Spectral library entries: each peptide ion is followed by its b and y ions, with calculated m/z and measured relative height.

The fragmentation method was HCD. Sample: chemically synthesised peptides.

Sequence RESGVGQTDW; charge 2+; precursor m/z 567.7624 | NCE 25
205.097:999 y1
265.140:2 b5 2+
286.151:46 b2
293.651:26 b6 2+
320.124:593 y2
357.680:88 b7 2+
373.183:47 b3
408.204:94 b8 2+
421.172:220 y3
430.204:51 b4
465.717:76 b9 2+
529.273:600 b5
549.230:19 y4
586.294:124 b6
606.252:69 y5
705.320:7 y6
714.353:437 b7
762.342:10 y7
815.401:328 b8
849.374:10 y8
930.428:759 b9

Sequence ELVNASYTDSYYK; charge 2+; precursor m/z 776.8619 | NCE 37
147.113:212 y1
243.134:999 b2
310.176:565 y2
342.202:57 b3
473.239:307 y3
527.282:51 b5
560.271:530 y4
675.298:243 y5
776.346:358 y6
939.409:268 y7
1026.442:405 y8
1097.479:267 y9
1211.521:222 y10
1310.590:79 y11

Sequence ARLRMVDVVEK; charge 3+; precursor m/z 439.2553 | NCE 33
147.113:109 y1
228.146:9 b2
249.169:21 b4 2+
276.155:31 y2
314.689:8 b5 2+
341.230:2 b3
364.223:10 b6 2+
375.224:13 y3
421.737:999 b7 2+
471.271:268 b8 2+
474.292:11 y4
497.331:2 b4
520.805:163 b9 2+
544.810:5 y9 2+
585.327:135 b10 2+
589.319:11 y5
628.371:2 b5
688.388:4 y6
727.440:3 b6
842.466:14 b7
941.535:16 b8
1040.603:2 b9

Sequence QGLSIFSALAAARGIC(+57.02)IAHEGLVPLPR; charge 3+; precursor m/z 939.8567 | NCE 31
175.119:236 y1
186.087:642 b2
272.172:178 y2
299.171:999 b3
386.203:438 b4
499.287:109 b5
509.296:390 y9 2+
544.814:79 y10 2+
581.377:172 y5
672.375:120 b14 2+
681.372:72 y12 2+
694.461:61 y6
751.482:718 y7
804.425:83 b8
879.993:182 y16 2+
880.525:594 y8
915.512:346 y17 2+
951.031:438 y18 2+
1007.573:462 y19 2+
1017.584:322 y9
1043.091:400 y20 2+
1086.607:902 y21 2+
1088.621:246 y10
1216.683:246 y23 2+
1260.199:445 y24 2+
1316.741:121 y25 2+

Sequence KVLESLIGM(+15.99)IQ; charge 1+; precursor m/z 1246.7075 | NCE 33
147.076:83 y1
228.171:27 b2
260.160:226 y2
341.255:120 b3
464.217:71 y4
470.297:179 b4
557.329:172 b5
577.301:77 y5
670.413:775 b6
690.385:57 y6
777.417:71 y7
783.497:999 b7
840.519:256 b8
987.554:337 b9
1100.638:274 b10

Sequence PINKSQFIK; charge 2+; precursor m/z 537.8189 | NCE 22
147.113:375 y1
211.144:520 b2
260.197:102 y2
325.187:195 b3
407.265:48 y3
408.224:76 b7 2+
432.751:393 y7 2+
453.282:199 b4
464.766:213 b8 2+
489.293:265 y8 2+
535.324:54 y4
540.314:28 b5
622.356:329 y5
668.373:35 b6
750.451:170 y6
815.441:133 b7
864.494:999 y7
928.525:343 b8
977.578:131 y8

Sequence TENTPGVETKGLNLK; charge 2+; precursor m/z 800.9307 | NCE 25
147.113:46 y1
231.098:153 b2
260.197:50 y2
345.140:154 b3
374.240:54 y3
446.188:363 b4
544.345:77 y5
578.340:409 y11 2+
628.864:147 y12 2+
671.336:22 b13 2+
672.440:44 y6
685.886:251 y13 2+
699.331:36 b7
727.878:25 b14 2+
750.407:36 y14 2+
773.488:69 y7
902.531:115 y8
929.421:21 b9
1001.599:19 y9
1058.620:79 y10
1155.673:999 y11
1227.622:46 b12
1256.721:71 y12
1341.664:31 b13
1370.764:64 y13

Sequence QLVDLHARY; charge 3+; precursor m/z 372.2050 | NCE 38
182.081:36 y1
273.643:999 y4 2+
330.185:133 y5 2+
338.182:134 y2
387.698:107 y6 2+
409.219:984 y3
437.233:48 y7 2+
546.278:733 y4
659.362:263 y5
774.389:333 y6

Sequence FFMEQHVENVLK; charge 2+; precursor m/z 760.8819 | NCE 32
147.113:662 y1
260.197:487 y2
295.144:999 b2
359.265:70 y3
419.743:67 y7 2+
426.185:129 b3
473.308:171 y4
483.772:26 y8 2+
524.732:18 b8 2+
548.293:68 y9 2+
555.227:91 b4
581.753:114 b9 2+
602.351:263 y5
613.814:334 y10 2+
631.287:37 b10 2+
683.286:42 b5
687.348:200 y11 2+
701.419:262 y6
820.345:141 b6
838.478:364 y7
919.413:114 b7
966.537:133 y8
1048.456:112 b8
1095.579:202 y9
1162.499:227 b9
1226.620:224 y10
1261.567:178 b10
1373.688:20 y11
1374.651:39 b11

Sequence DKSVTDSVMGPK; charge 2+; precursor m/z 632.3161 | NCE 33
147.113:24 y1
244.129:412 b2
244.166:103 y2
301.187:271 y3
331.161:195 b3
430.230:81 b4
432.228:202 y4
531.296:42 y5
574.803:162 y11 2+
618.328:183 y6
646.304:23 b6
733.355:171 y7
832.405:9 b8
834.403:705 y8
933.471:401 y9
963.445:6 b9
1020.503:999 y10

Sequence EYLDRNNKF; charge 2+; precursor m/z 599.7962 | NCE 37
166.086:205 y1
293.113:384 b2
294.181:159 y2
339.688:43 y5 2+
408.224:19 y3
453.743:38 y7 2+
517.257:130 b8 2+
522.267:33 y4
535.275:64 y8 2+
677.325:106 b5
678.368:327 y5
791.368:163 b6
793.395:579 y6
905.411:414 b7
906.479:999 y7
1033.506:137 b8
1069.542:143 y8

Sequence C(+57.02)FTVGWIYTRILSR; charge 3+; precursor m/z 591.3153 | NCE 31
175.119:52 y1
308.106:137 b2
409.154:76 b3
511.311:71 y8 2+
604.351:119 y9 2+
632.862:664 y10 2+
682.396:344 y11 2+
732.920:999 y12 2+
806.454:144 y13 2+